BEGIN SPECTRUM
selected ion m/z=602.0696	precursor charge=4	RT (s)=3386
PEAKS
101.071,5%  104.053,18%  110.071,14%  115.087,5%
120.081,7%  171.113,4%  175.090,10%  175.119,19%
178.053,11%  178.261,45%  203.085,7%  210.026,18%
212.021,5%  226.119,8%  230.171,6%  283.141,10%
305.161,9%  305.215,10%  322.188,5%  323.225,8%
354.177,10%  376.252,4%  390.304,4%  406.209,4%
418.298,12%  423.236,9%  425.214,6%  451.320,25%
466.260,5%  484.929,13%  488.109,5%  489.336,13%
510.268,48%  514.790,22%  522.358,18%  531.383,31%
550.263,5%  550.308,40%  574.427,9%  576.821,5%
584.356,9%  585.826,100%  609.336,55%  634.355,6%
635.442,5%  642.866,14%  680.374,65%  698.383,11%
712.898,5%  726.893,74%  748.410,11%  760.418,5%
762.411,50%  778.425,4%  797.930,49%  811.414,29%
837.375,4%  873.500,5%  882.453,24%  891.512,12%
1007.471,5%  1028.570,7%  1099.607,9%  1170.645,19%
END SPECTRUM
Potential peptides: {"(tmtpro)-AEATTLHAAPQGAAMAVSTFR": "secure"}
Mods: a TMTpro tag on the N-terminus
Formula: C98[13C]7H170N28[15N]2O32S
Calculated monoisotopic mass: 2404.2494 Da
Intensity explained: 73%
Bond coverage: 17 of 20
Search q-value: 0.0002
Protein match: Complement component C8 gamma chain (C8g, Q8VCG4)
Protein positions: 70-90
Species: Mus musculus
Observed mass: 2404.249 Da
Order not shown by the fragments: E2-T5
Labelled peaks:
101.071  Imm-Q
104.053  Imm-M
110.071  Imm-H
120.081  Imm-F
171.113  internal AV
175.090  internal AM-CO
175.119  y1
203.085  internal AM
226.119  internal PQ
283.141  internal PQG
305.161  y2-NH3
305.215  cleaved tag
322.188  y2
354.177  internal APQG
376.252  b1
406.209  y7²⁺
423.236  y3
425.214  internal PQGAA
510.268  y4
514.790  b7²⁺
550.308  b8²⁺
576.821  b9-H2O²⁺
585.826  b9²⁺
609.336  y5
634.355  b10²⁺
680.374  y6
698.383  b11²⁺
726.893  b12²⁺
760.418  b5-H2O
762.411  b13²⁺
778.425  b5
797.930  b14²⁺
811.414  y7
873.500  b6-H2O
882.453  y8
891.512  b6
1028.570  b7
1099.607  b8
1170.645  b9

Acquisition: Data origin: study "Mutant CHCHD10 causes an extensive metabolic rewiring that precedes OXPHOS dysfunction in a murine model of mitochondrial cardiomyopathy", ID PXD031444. Sample from Mus musculus. Experimental condition: material: heart. The protein sample was treated with trypsin for digestion. Which instrument and fragmentation? Orbitrap Fusion Lumos and HCD.